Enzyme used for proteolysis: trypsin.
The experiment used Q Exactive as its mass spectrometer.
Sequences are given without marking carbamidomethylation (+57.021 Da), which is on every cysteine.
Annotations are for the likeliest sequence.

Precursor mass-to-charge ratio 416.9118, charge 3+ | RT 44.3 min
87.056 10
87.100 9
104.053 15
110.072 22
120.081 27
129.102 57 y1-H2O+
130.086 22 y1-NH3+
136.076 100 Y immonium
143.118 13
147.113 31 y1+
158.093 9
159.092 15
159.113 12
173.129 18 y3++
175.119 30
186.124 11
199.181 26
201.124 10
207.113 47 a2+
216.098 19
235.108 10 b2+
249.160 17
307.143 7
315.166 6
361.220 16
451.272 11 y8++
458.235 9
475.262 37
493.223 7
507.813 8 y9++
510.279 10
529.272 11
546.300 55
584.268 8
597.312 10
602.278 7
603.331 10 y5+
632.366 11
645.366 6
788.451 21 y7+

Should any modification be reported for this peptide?
No, there is none to report.

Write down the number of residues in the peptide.
A total of 11 residues.

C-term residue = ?
That is lysine (K).

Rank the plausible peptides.
AYLLGKEEVVK (99%)
Probable co-eluting peptide: TNVSEAVANSVR, charge 3, m/z 416.22; its peaks: 175.119: y1+, 216.098: b2+, 315.166: b3+, 361.220: y3+, 475.262: y4+, 546.300: y5+, 602.278: b6+, 645.366: y6+